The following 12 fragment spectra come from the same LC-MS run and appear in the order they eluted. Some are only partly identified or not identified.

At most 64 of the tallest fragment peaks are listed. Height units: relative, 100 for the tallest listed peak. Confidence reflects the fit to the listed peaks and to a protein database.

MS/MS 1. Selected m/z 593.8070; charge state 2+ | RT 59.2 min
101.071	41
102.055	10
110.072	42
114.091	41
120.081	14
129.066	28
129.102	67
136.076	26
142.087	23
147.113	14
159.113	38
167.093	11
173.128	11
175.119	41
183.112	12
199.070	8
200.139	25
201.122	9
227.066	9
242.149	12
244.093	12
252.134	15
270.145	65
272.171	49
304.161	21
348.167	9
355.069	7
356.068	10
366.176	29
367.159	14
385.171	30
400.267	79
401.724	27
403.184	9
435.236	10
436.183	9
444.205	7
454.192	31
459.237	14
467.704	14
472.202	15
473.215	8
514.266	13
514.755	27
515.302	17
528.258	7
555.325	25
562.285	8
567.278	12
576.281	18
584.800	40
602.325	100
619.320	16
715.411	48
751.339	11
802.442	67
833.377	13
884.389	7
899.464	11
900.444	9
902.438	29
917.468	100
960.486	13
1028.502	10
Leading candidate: (fo)-IQDSLSDKPR
Probability correct: 85%
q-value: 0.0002; Organism: Mus musculus; Precursor neutral mass: 1185.599 Da
Assigned peaks:
101.071	41	immonium Q
102.055	10	?
110.072	42	?
114.091	41	a1
120.081	14	?
129.066	28	?
129.102	67	?
136.076	26	?
142.087	23	b1
147.113	14	?
159.113	38	?
167.093	11	?
173.128	11	internal-SL-28
175.119	41	y1
183.112	12	internal-SL-18
199.070	8	?
200.139	25	?
201.122	9	internal-SL
227.066	9	?
242.149	12	a2
244.093	12	internal-QD
252.134	15	b2-18
270.145	65	b2
272.171	49	y2
304.161	21	?
348.167	9	?
355.069	7	?
356.068	10	?
366.176	29	?
367.159	14	b3-18
385.171	30	b3
400.267	79	y3
401.724	27	y7^2
403.184	9	internal-DSLS
435.236	10	?
436.183	9	?
444.205	7	?
454.192	31	b4-18
459.237	14	y8^2
467.704	14	?
472.202	15	b4
473.215	8	?
514.266	13	y9-18^2
514.755	27	y9-17^2
515.302	17	?
528.258	7	?
555.325	25	?
562.285	8	?
567.278	12	b5-18
576.281	18	?
584.800	40	precursor-18^2
602.325	100	y5
619.320	16	?
715.411	48	y6
751.339	11	?
802.442	67	y7
833.377	13	?
884.389	7	?
899.464	11	y8-18
900.444	9	y8-17
902.438	29	?
917.468	100	y8
960.486	13	?
1028.502	10	y9-17

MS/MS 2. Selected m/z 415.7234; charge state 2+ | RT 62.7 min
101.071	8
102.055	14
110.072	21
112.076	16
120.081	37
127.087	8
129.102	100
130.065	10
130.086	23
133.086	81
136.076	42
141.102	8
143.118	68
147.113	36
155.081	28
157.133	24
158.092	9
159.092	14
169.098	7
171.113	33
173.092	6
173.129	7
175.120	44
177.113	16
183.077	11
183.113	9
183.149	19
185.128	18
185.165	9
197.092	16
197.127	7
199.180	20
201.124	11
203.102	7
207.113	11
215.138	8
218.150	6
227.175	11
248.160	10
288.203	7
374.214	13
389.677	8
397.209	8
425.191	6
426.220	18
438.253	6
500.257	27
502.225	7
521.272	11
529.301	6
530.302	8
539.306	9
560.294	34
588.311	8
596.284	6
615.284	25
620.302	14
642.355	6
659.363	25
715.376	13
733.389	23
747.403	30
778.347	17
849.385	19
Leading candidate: TSWVN(-nh3)LK
Probability correct: 35%
Precursor neutral mass: 829.432 Da
Assigned peaks:
101.071	8	?
102.055	14	?
110.072	21	?
112.076	16	?
120.081	37	?
127.087	8	?
129.102	100	y1-18
130.065	10	?
130.086	23	y1-17
133.086	81	?
136.076	42	?
141.102	8	?
143.118	68	?
147.113	36	y1
155.081	28	?
157.133	24	?
158.092	9	?
159.092	14	immonium W
169.098	7	?
171.113	33	?
173.092	6	?
173.129	7	?
175.120	44	?
177.113	16	?
183.077	11	?
183.113	9	?
183.149	19	?
185.128	18	?
185.165	9	?
197.092	16	?
197.127	7	?
199.180	20	?
201.124	11	?
203.102	7	?
207.113	11	?
215.138	8	?
218.150	6	?
227.175	11	?
248.160	10	?
288.203	7	?
374.214	13	?
389.677	8	?
397.209	8	?
425.191	6	?
426.220	18	?
438.253	6	?
500.257	27	?
502.225	7	?
521.272	11	?
529.301	6	?
530.302	8	?
539.306	9	?
560.294	34	?
588.311	8	?
596.284	6	?
615.284	25	?
620.302	14	?
642.355	6	y5
659.363	25	?
715.376	13	?
733.389	23	?
747.403	30	?
778.347	17	?
849.385	19	?

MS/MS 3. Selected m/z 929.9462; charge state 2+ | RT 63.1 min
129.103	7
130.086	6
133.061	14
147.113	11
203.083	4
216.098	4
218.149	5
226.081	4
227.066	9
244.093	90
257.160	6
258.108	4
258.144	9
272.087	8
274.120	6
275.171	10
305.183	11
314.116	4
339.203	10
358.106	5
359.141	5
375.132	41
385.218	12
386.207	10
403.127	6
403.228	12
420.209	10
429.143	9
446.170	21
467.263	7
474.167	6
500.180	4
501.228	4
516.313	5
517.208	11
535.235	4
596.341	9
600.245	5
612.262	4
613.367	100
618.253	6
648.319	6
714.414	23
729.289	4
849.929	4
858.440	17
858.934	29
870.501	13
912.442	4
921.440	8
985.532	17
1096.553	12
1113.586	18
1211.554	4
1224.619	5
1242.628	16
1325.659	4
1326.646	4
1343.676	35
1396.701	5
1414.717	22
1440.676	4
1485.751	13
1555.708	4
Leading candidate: (fo)-DTPPKREEMVLDDSAK
Probability correct: 40%
Precursor neutral mass: 1857.878 Da
Assigned peaks:
129.103	7	y1-18
130.086	6	y1-17
133.061	14	?
147.113	11	y1
203.083	4	?
216.098	4	?
218.149	5	y2
226.081	4	?
227.066	9	b2-18
244.093	90	?
257.160	6	?
258.108	4	?
258.144	9	?
272.087	8	?
274.120	6	?
275.171	10	?
305.183	11	y3
314.116	4	?
339.203	10	?
358.106	5	?
359.141	5	?
375.132	41	?
385.218	12	?
386.207	10	?
403.127	6	?
403.228	12	?
420.209	10	y4
429.143	9	?
446.170	21	?
467.263	7	?
474.167	6	?
500.180	4	?
501.228	4	?
516.313	5	?
517.208	11	?
535.235	4	y5
596.341	9	?
600.245	5	?
612.262	4	?
613.367	100	?
618.253	6	?
648.319	6	y6
714.414	23	?
729.289	4	?
849.929	4	y15-17^2
858.440	17	y15^2
858.934	29	y15^2 M+1
870.501	13	?
912.442	4	?
921.440	8	precursor-17^2
985.532	17	?
1096.553	12	?
1113.586	18	?
1211.554	4	b10
1224.619	5	?
1242.628	16	?
1325.659	4	?
1326.646	4	?
1343.676	35	?
1396.701	5	?
1414.717	22	?
1440.676	4	?
1485.751	13	?
1555.708	4	?

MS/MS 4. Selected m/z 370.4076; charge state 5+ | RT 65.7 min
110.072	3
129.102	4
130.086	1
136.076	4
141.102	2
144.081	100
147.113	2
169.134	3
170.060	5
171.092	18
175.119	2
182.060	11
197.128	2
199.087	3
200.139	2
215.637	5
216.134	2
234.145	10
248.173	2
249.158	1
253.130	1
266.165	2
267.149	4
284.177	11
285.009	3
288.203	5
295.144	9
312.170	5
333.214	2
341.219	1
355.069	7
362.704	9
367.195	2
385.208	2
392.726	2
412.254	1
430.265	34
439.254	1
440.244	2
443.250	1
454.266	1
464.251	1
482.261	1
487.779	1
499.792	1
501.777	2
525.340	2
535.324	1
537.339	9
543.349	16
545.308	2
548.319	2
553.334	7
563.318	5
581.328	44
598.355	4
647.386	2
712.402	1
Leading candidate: unknown
Precursor neutral mass: 1847.002 Da

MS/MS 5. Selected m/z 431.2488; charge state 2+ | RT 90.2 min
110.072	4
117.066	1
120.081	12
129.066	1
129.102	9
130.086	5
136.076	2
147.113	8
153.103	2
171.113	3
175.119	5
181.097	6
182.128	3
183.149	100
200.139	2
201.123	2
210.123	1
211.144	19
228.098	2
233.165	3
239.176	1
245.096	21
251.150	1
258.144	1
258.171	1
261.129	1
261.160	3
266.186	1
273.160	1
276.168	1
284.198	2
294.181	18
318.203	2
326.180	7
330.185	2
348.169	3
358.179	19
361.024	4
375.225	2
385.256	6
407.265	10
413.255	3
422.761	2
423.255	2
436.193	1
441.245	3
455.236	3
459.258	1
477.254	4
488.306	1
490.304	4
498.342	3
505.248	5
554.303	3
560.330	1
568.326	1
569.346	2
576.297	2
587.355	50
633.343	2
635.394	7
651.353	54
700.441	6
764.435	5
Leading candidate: PLPM(ox)IFK
Probability correct: 95%
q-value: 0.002; Organism: Mus musculus; Precursor neutral mass: 860.483 Da
Assigned peaks:
110.072	4	?
117.066	1	?
120.081	12	immonium F
129.066	1	?
129.102	9	y1-18
130.086	5	y1-17
136.076	2	?
147.113	8	y1
153.103	2	?
171.113	3	?
175.119	5	?
181.097	6	?
182.128	3	?
183.149	100	a2
200.139	2	?
201.123	2	?
210.123	1	?
211.144	19	b2
228.098	2	?
233.165	3	internal-IF-28
239.176	1	?
245.096	21	internal-PM(ox)
251.150	1	?
258.144	1	?
258.171	1	?
261.129	1	?
261.160	3	internal-IF
266.186	1	?
273.160	1	?
276.168	1	y2-18
284.198	2	?
294.181	18	y2
318.203	2	?
326.180	7	y5^2
330.185	2	?
348.169	3	?
358.179	19	internal-LPM(ox)
361.024	4	?
375.225	2	?
385.256	6	?
407.265	10	y3
413.255	3	?
422.761	2	?
423.255	2	?
436.193	1	?
441.245	3	?
455.236	3	b4
459.258	1	?
477.254	4	?
488.306	1	?
490.304	4	y4-64
498.342	3	?
505.248	5	internal-PM(ox)IF
554.303	3	y4
560.330	1	?
568.326	1	?
569.346	2	?
576.297	2	?
587.355	50	y5-64
633.343	2	?
635.394	7	?
651.353	54	y5
700.441	6	y6-64
764.435	5	y6

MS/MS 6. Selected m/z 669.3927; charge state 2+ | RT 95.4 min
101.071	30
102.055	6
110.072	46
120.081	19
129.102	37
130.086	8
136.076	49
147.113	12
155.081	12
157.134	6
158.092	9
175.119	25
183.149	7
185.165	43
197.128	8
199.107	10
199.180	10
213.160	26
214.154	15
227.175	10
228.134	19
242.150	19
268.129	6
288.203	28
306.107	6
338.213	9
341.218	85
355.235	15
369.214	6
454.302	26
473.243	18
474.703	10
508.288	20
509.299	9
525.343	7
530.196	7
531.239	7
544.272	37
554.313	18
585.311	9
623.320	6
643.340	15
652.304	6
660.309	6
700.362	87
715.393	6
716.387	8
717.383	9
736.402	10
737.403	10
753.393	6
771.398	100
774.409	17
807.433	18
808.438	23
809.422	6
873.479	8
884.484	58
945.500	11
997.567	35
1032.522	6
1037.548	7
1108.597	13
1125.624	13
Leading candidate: IVQLLAGVAD(-h2o)QTK
Probability correct: 65%
Other contenders: IVQLLAGVADQT(-h2o)K [25%]
Organism: Mus musculus; Precursor neutral mass: 1336.771 Da
Assigned peaks (top candidate):
101.071	30	immonium Q
102.055	6	?
110.072	46	?
120.081	19	?
129.102	37	y1-18
130.086	8	y1-17
136.076	49	?
147.113	12	y1
155.081	12	?
157.134	6	?
158.092	9	?
175.119	25	?
183.149	7	?
185.165	43	a2
197.128	8	?
199.107	10	?
199.180	10	internal-LL-28
213.160	26	b2
214.154	15	internal-QL-28
227.175	10	internal-LL
228.134	19	internal-VQ
242.150	19	internal-QL
268.129	6	internal-VAD(-h2o)
288.203	28	?
306.107	6	?
338.213	9	?
341.218	85	b3
355.235	15	internal-QLL
369.214	6	?
454.302	26	b4
473.243	18	?
474.703	10	?
508.288	20	?
509.299	9	?
525.343	7	?
530.196	7	?
531.239	7	?
544.272	37	y5
554.313	18	y11-18^2
585.311	9	?
623.320	6	?
643.340	15	y6
652.304	6	?
660.309	6	?
700.362	87	y7
715.393	6	?
716.387	8	?
717.383	9	?
736.402	10	?
737.403	10	?
753.393	6	y8-18
771.398	100	y8
774.409	17	?
807.433	18	?
808.438	23	?
809.422	6	?
873.479	8	?
884.484	58	y9
945.500	11	?
997.567	35	y10
1032.522	6	?
1037.548	7	?
1108.597	13	y11-17
1125.624	13	y11

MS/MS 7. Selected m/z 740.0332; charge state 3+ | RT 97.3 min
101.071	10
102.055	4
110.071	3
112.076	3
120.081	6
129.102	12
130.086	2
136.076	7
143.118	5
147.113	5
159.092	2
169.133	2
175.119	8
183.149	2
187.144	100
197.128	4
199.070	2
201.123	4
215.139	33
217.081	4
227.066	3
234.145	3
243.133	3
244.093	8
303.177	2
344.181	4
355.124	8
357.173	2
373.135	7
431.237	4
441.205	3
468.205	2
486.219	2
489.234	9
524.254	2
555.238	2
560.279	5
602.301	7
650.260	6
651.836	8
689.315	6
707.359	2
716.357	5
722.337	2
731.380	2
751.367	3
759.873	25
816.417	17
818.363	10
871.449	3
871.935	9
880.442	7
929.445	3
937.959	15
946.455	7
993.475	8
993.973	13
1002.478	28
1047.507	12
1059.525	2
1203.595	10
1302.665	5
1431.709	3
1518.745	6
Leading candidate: TLEDQLSEVK(fo)TKEEEQQR
Probability correct: 90%
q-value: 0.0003; Organism: Mus musculus; Precursor neutral mass: 2217.078 Da
Assigned peaks:
101.071	10	immonium Q
102.055	4	immonium E
110.071	3	?
112.076	3	?
120.081	6	?
129.102	12	?
130.086	2	?
136.076	7	?
143.118	5	?
147.113	5	?
159.092	2	?
169.133	2	?
175.119	8	y1
183.149	2	?
187.144	100	a2
197.128	4	b2-18
199.070	2	internal-SE-18
201.123	4	internal-LS
215.139	33	b2
217.081	4	internal-SE
227.066	3	?
234.145	3	?
243.133	3	internal-LE
244.093	8	internal-DQ
303.177	2	y2
344.181	4	b3
355.124	8	internal-EDQ-18
357.173	2	?
373.135	7	internal-EDQ
431.237	4	y3
441.205	3	?
468.205	2	?
486.219	2	internal-LEDQ
489.234	9	?
524.254	2	y8^2
555.238	2	?
560.279	5	y4
602.301	7	y9^2
650.260	6	?
651.836	8	y10^2
689.315	6	y5
707.359	2	y11-18^2
716.357	5	y11^2
722.337	2	?
731.380	2	?
751.367	3	?
759.873	25	y12^2
816.417	17	y13^2
818.363	10	y6
871.449	3	?
871.935	9	y14-17^2
880.442	7	y14^2
929.445	3	?
937.959	15	y15^2
946.455	7	y7
993.475	8	y16-18^2
993.973	13	y16-17^2
1002.478	28	y16^2
1047.507	12	y8
1059.525	2	?
1203.595	10	y9
1302.665	5	y10
1431.709	3	y11
1518.745	6	y12

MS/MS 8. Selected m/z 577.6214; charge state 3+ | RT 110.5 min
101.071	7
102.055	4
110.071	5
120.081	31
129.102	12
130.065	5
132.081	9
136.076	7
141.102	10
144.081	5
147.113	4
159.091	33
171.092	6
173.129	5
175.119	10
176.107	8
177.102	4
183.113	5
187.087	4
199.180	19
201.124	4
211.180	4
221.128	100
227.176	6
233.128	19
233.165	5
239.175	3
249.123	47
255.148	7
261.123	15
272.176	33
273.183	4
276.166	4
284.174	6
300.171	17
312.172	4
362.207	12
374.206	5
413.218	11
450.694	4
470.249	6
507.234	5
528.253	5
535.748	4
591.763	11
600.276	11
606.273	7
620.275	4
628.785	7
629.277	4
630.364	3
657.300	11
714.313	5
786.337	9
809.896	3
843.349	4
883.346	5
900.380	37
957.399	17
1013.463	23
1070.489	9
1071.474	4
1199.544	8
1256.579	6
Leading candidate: no reliable match
Precursor neutral mass: 1729.842 Da

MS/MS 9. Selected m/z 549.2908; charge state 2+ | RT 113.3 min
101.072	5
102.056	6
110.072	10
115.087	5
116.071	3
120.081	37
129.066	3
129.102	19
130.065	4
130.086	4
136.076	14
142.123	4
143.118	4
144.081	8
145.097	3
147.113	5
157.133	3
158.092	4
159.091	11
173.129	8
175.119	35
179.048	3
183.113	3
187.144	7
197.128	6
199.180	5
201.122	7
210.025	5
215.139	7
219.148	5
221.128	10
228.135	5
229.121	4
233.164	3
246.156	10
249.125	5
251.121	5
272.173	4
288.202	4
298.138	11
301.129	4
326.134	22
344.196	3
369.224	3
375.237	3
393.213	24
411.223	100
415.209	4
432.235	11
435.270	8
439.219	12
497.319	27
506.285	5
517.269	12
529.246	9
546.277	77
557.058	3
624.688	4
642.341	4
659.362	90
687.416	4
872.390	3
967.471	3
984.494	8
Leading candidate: LDD(-h2o)LINWAR
Probability correct: 75%
Other contenders: LD(-h2o)DLINWAR [15%]
Organism: Mus musculus; Precursor neutral mass: 1096.567 Da
Assigned peaks (top candidate):
101.072	5	?
102.056	6	?
110.072	10	?
115.087	5	?
116.071	3	?
120.081	37	?
129.066	3	?
129.102	19	?
130.065	4	?
130.086	4	?
136.076	14	?
142.123	4	?
143.118	4	?
144.081	8	?
145.097	3	?
147.113	5	?
157.133	3	?
158.092	4	y1-17
159.091	11	immonium W
173.129	8	?
175.119	35	y1
179.048	3	?
183.113	3	?
187.144	7	?
197.128	6	?
199.180	5	?
201.122	7	a2
210.025	5	?
215.139	7	?
219.148	5	?
221.128	10	?
228.135	5	internal-IN
229.121	4	b2
233.164	3	?
246.156	10	y2
249.125	5	?
251.121	5	?
272.173	4	?
288.202	4	?
298.138	11	a3
301.129	4	internal-NW
326.134	22	b3
344.196	3	?
369.224	3	?
375.237	3	?
393.213	24	?
411.223	100	a4
415.209	4	y3-17
432.235	11	y3
435.270	8	?
439.219	12	b4
497.319	27	?
506.285	5	?
517.269	12	?
529.246	9	y4-17
546.277	77	y4
557.058	3	?
624.688	4	?
642.341	4	y5-17
659.362	90	y5
687.416	4	?
872.390	3	?
967.471	3	y8-17
984.494	8	y8

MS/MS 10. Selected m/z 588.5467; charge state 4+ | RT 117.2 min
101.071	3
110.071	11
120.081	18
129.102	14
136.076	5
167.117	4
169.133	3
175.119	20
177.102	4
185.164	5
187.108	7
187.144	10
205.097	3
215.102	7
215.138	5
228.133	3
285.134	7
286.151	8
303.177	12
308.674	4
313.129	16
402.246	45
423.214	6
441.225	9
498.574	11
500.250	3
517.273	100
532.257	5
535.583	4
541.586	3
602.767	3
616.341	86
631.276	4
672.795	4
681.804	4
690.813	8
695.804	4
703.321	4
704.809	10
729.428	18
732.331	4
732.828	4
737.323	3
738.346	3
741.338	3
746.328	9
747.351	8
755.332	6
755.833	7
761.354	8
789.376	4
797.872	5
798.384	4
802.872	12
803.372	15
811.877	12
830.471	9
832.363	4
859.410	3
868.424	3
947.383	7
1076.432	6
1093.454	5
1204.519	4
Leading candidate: (fo)-FHKFDEDEKGFITIVDVQR
Probability correct: 75%
Other contenders: FHK(fo)FDEDEKGFITIVDVQR [10%]
Organism: Mus musculus; Precursor neutral mass: 2350.158 Da
Assigned peaks (top candidate):
101.071	3	immonium Q
110.071	11	immonium H
120.081	18	immonium F
129.102	14	?
136.076	5	?
167.117	4	?
169.133	3	?
175.119	20	y1
177.102	4	internal-GF-28
185.164	5	?
187.108	7	internal-VD-28
187.144	10	internal-IT-28
205.097	3	internal-GF
215.102	7	internal-VD
215.138	5	internal-IT
228.133	3	internal-VQ
285.134	7	a2
286.151	8	y2-17
303.177	12	y2
308.674	4	y5^2
313.129	16	b2
402.246	45	y3
423.214	6	b3-18
441.225	9	b3
498.574	11	?
500.250	3	y4-17
517.273	100	y4
532.257	5	?
535.583	4	?
541.586	3	b13^3
602.767	3	b9^2
616.341	86	y5
631.276	4	b10^2
672.795	4	?
681.804	4	?
690.813	8	?
695.804	4	b11-18^2
703.321	4	b5
704.809	10	b11^2
729.428	18	y6
732.331	4	?
732.828	4	?
737.323	3	?
738.346	3	?
741.338	3	?
746.328	9	?
747.351	8	?
755.332	6	?
755.833	7	?
761.354	8	b12^2
789.376	4	?
797.872	5	?
798.384	4	?
802.872	12	b13-18^2
803.372	15	b13-17^2
811.877	12	b13^2
830.471	9	y7
832.363	4	b6
859.410	3	b14-18^2
868.424	3	b14^2
947.383	7	b7
1076.432	6	b8
1093.454	5	?
1204.519	4	b9

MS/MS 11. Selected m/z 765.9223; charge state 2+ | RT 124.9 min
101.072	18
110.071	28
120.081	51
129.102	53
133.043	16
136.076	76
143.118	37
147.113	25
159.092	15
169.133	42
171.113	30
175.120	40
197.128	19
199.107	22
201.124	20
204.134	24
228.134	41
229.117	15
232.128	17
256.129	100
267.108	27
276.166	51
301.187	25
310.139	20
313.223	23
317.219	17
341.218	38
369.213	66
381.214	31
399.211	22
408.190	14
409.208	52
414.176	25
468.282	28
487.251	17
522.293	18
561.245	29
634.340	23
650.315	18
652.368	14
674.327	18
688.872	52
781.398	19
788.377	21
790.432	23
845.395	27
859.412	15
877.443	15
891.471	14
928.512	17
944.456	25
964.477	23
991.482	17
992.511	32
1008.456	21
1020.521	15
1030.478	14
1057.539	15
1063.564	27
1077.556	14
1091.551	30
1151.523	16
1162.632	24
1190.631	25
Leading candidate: (fo)-AVGIVATTGVSTEIGK
Probability correct: 85%
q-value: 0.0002; Organism: Mus musculus; Precursor neutral mass: 1529.830 Da
Assigned peaks:
101.072	18	?
110.071	28	?
120.081	51	?
129.102	53	y1-18
133.043	16	?
136.076	76	?
143.118	37	?
147.113	25	y1
159.092	15	?
169.133	42	?
171.113	30	a2
175.120	40	?
197.128	19	?
199.107	22	b2
201.124	20	?
204.134	24	y2
228.134	41	a3
229.117	15	?
232.128	17	?
256.129	100	b3
267.108	27	?
276.166	51	?
301.187	25	?
310.139	20	?
313.223	23	?
317.219	17	y3
341.218	38	a4
369.213	66	b4
381.214	31	?
399.211	22	?
408.190	14	?
409.208	52	?
414.176	25	?
468.282	28	b5
487.251	17	?
522.293	18	?
561.245	29	?
634.340	23	y6
650.315	18	?
652.368	14	?
674.327	18	?
688.872	52	?
781.398	19	?
788.377	21	?
790.432	23	y8
845.395	27	?
859.412	15	?
877.443	15	?
891.471	14	y9
928.512	17	?
944.456	25	?
964.477	23	?
991.482	17	?
992.511	32	?
1008.456	21	?
1020.521	15	?
1030.478	14	?
1057.539	15	?
1063.564	27	y11
1077.556	14	?
1091.551	30	?
1151.523	16	?
1162.632	24	y12
1190.631	25	?

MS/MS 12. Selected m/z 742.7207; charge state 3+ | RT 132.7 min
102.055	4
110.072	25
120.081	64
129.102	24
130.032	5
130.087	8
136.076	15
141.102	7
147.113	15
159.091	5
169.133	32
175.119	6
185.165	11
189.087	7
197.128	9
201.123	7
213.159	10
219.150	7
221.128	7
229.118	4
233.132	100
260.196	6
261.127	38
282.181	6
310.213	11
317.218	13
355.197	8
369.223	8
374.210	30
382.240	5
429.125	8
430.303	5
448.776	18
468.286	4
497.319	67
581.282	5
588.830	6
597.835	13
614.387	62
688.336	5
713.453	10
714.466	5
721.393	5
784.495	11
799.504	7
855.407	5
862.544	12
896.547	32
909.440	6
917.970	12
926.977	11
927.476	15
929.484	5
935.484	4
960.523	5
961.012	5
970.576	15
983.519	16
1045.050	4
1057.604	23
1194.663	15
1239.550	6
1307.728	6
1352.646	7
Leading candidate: M(ox)LIS(fo)SEDVLHSWAVPSLGLK
Probability correct: 45%
Other contenders: M(ox)LISS(fo)EDVLHSWAVPSLGLK [45%]
Precursor neutral mass: 2225.140 Da
Assigned peaks (top candidate):
102.055	4	immonium E
110.072	25	immonium H
120.081	64	?
129.102	24	y1-18
130.032	5	?
130.087	8	y1-17
136.076	15	?
141.102	7	?
147.113	15	y1
159.091	5	immonium W
169.133	32	?
175.119	6	?
185.165	11	internal-VL-28
189.087	7	?
197.128	9	b2-64
201.123	7	internal-SL
213.159	10	internal-VL
219.150	7	?
221.128	7	?
229.118	4	internal-IS(fo)
233.132	100	a2
260.196	6	y2
261.127	38	b2
282.181	6	?
310.213	11	b3-64
317.218	13	y3
355.197	8	internal-AVPS
369.223	8	?
374.210	30	b3
382.240	5	?
429.125	8	?
430.303	5	y4
448.776	18	?
468.286	4	?
497.319	67	?
581.282	5	?
588.830	6	y11-18^2
597.835	13	y11^2
614.387	62	y6
688.336	5	?
713.453	10	y7
714.466	5	?
721.393	5	precursor-64^3
784.495	11	y8
799.504	7	?
855.407	5	b15^2
862.544	12	?
896.547	32	?
909.440	6	?
917.970	12	y17-18^2
926.977	11	y17^2
927.476	15	y17^2 M+1
929.484	5	?
935.484	4	?
960.523	5	?
961.012	5	?
970.576	15	y9
983.519	16	y18^2
1045.050	4	?
1057.604	23	y10
1194.663	15	y11
1239.550	6	?
1307.728	6	?
1352.646	7	?

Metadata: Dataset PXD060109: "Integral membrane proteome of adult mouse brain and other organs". Taxonomy: Mus musculus. Conditions of this sample: genotype: wild type; material: skeletal muscle; extract: integral membrane fraction (carbonate-extracted); time: adult. Digested with trypsin.